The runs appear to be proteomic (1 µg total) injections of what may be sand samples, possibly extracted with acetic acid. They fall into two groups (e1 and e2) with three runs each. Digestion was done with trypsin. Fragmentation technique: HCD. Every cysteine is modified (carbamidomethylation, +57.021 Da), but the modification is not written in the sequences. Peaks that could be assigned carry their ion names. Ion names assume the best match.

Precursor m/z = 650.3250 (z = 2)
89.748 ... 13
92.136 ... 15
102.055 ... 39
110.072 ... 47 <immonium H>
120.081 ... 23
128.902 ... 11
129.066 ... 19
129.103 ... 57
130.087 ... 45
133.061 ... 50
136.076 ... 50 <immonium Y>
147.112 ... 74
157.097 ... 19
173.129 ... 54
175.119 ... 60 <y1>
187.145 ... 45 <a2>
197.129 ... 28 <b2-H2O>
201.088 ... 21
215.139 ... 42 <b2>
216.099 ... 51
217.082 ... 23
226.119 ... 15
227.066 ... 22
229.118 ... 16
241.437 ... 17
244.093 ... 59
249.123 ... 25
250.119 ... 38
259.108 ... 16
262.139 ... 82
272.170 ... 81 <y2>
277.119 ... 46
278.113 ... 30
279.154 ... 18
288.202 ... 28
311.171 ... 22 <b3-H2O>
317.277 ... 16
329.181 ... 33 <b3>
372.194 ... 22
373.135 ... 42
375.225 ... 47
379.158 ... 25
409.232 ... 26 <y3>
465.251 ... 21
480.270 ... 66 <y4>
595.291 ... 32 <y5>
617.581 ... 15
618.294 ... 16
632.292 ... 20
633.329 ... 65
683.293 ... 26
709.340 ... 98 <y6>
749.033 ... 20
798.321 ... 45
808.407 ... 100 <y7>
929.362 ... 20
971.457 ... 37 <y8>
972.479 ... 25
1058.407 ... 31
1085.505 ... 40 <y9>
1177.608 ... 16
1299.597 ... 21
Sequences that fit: {"ITNYVNDAHPR": "99%"}
Mods: none
Mass error: -1.0 ppm
Share of listed intensity explained: 36%
Bond coverage: 9 of 10
Observed mass: 1298.635 Da
Cleavage: one end was not made by the enzyme
Order not fixed by the main ion series: I1-T2